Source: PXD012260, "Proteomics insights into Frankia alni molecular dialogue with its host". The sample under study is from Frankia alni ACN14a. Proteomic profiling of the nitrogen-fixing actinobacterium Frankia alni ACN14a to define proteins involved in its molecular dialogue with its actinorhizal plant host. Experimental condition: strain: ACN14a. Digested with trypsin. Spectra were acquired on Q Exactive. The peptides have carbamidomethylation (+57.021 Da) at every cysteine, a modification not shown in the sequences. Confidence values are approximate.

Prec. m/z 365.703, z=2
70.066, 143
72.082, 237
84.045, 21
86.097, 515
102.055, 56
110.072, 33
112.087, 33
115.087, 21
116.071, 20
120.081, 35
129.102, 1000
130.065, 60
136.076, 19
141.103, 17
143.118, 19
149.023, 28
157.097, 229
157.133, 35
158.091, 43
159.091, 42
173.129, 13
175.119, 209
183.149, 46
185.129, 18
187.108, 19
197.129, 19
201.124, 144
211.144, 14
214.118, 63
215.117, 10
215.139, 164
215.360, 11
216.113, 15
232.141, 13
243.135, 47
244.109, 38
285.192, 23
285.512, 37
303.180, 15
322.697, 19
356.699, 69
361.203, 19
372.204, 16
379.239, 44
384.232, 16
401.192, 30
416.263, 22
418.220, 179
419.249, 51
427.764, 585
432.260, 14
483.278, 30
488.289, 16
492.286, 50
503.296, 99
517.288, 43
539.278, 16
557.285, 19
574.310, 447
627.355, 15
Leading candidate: GVGVGWR
Estimated confidence: secure
Mods: none
Chemical formula: C33H51N11O8
Calculated monoisotopic mass: 729.3922 Da
Share of listed intensity explained: 51%
Source protein: Methyltransferase (FRAAL3697, Q0RJH2)
Position in protein: 46-52
Taxon: Frankia alni
Order not shown by the fragments: G1-V2
Peak labels:
70.066, 143 "?"
72.082, 237 "immonium V"
84.045, 21 "?"
86.097, 515 "?"
102.055, 56 "?"
110.072, 33 "?"
112.087, 33 "immonium R-NH3"
115.087, 21 "?"
116.071, 20 "?"
120.081, 35 "?"
129.102, 1000 "a2"
130.065, 60 "?"
136.076, 19 "?"
141.103, 17 "?"
143.118, 19 "?"
149.023, 28 "?"
157.097, 229 "b2"
157.133, 35 "?"
158.091, 43 "y1-NH3"
159.091, 42 "immonium W"
173.129, 13 "?"
175.119, 209 "y1"
183.149, 46 "?"
185.129, 18 "?"
187.108, 19 "?"
197.129, 19 "?"
201.124, 144 "?"
211.144, 14 "?"
214.118, 63 "b3"
215.117, 10 "?"
215.139, 164 "?"
215.360, 11 "?"
216.113, 15 "int. GW-CO"
232.141, 13 "?"
243.135, 47 "?"
244.109, 38 "int. GW"
285.192, 23 "?"
285.512, 37 "?"
303.180, 15 "?"
322.697, 19 "?"
356.699, 69 "parent-H2O++"
361.203, 19 "y2"
372.204, 16 "?"
379.239, 44 "?"
384.232, 16 "?"
401.192, 30 "y3-NH3"
416.263, 22 "?"
418.220, 179 "y3"
419.249, 51 "?"
427.764, 585 "?"
432.260, 14 "?"
483.278, 30 "?"
488.289, 16 "?"
492.286, 50 "?"
503.296, 99 "?"
517.288, 43 "y4"
539.278, 16 "?"
557.285, 19 "y5-NH3"
574.310, 447 "y5"
627.355, 15 "?"